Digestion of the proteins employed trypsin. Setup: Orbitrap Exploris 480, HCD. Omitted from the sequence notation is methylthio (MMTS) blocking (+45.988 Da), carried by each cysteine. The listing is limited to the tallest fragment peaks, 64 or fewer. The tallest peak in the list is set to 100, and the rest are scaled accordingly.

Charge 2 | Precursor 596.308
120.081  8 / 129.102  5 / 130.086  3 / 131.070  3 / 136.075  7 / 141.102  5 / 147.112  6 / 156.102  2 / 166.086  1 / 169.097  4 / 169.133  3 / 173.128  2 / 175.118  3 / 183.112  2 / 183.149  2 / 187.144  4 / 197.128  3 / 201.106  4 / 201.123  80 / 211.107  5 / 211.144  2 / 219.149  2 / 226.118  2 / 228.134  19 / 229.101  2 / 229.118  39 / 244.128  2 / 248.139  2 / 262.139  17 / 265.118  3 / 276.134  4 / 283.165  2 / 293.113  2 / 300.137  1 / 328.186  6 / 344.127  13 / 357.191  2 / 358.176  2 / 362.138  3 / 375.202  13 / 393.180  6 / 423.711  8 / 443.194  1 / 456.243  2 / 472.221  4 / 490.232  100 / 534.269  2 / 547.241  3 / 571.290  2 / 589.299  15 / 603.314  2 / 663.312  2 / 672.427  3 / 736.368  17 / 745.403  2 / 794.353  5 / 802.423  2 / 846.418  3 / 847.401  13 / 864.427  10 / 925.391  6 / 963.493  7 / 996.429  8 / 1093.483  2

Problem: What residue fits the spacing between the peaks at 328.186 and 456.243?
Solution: That is a gap of 128.057, so it matches glutamine (Q) (residue mass 128.059).

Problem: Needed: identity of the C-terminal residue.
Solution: K, that is, lysine.

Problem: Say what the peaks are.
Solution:
  147.112 y(1)
  262.139 y(2)
  393.180 y(3)
  490.232 y(4)
  589.299 y(5)
  736.368 y(6)
  864.427 y(7)
  963.493 y(8)
  229.118 b(2)
  328.186 b(3)
  456.243 b(4)
  603.314 b(5)
  129.102 y(1)-18
  130.086 y(1)-17
  244.128 y(2)-18
  472.221 y(4)-18
  571.290 y(5)-18
  846.418 y(7)-18
  847.401 y(7)-17
  423.711 y(7)-18^2
  211.107 b(2)-18
  201.123 a(2)
  169.133 internal-VP-28
  197.128 internal-VP
  201.106 internal-PM-28
  228.134 internal-VQ
  229.101 internal-PM
  248.139 internal-QF-28
  276.134 internal-QF
  344.127 internal-PMD
  375.202 internal-VQF
  443.194 internal-VPMD
  120.081 Imm-F

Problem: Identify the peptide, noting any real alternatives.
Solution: DIVQFVPMDK - confident

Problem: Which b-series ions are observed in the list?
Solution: b2, b3, b4 and b5.

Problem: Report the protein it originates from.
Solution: C2 domain-containing protein (AXG93_4332s1260, A0A176W2E8), residues 537 to 546.

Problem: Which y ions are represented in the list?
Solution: y1, y2, y3, y4, y5, y6, y7 and y8.

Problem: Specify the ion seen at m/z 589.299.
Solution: m/z 589.299, ion y(5), the last 5 residues (VPMDK), charge 1+.